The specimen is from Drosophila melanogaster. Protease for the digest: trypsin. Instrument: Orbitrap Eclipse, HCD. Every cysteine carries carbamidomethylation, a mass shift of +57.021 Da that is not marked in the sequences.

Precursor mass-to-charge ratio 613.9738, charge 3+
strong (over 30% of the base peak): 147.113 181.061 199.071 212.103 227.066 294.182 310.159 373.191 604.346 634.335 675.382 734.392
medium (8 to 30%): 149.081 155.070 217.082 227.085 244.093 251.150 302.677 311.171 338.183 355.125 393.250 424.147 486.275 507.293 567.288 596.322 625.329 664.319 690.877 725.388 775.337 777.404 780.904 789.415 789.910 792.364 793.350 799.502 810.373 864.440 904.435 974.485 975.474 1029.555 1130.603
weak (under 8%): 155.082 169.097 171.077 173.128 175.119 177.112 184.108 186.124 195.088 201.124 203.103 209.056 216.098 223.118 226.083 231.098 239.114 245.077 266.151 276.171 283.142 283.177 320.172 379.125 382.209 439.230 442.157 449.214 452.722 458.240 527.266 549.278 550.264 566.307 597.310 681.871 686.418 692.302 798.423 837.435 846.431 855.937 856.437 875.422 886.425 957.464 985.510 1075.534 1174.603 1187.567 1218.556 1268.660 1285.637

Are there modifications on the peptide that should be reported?
Yes, modified as follows: biotinylation on K8.

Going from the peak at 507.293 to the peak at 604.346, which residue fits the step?
Taking the difference yields 97.053, in agreement with proline (P), residue mass 97.053.

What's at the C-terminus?
Lysine (K)

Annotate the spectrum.
147.113 → y1
294.182 → y2
393.250 → y3
507.293 → y4
604.346 → y5
302.677 → y5^2
675.382 → y6
1029.555 → y7
1130.603 → y8
634.335 → y9^2
690.877 → y10^2
734.392 → y11^2
798.423 → y12^2
855.937 → y13^2
245.077 → b2
276.171 → y2-18
625.329 → y9-18^2
681.871 → y10-18^2
725.388 → y11-18^2
789.415 → y12-18^2
789.910 → y12-17^2
227.066 → b2-18
355.125 → b3-18
442.157 → b4-18
692.302 → b6-18
793.350 → b7-18
1218.556 → b9-18
217.082 → a2
169.097 → int AP
173.128 → int SL-28
184.108 → int PN-28
201.124 → int SL
212.103 → int PN
216.098 → int QS
239.114 → int HT
244.093 → int DQ
251.150 → int LH
283.142 → int APN
311.171 → int PNV
320.172 → int SLH-18
338.183 → int SLH
382.209 → int APNV
439.230 → int SLHT
458.240 → int PNVF
527.266 → int TK[Biotin]A
856.437 → y13^2+i

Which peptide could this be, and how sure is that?
EDQSLHTK[Biotin]APNVFK (0.90)

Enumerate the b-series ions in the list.
b2.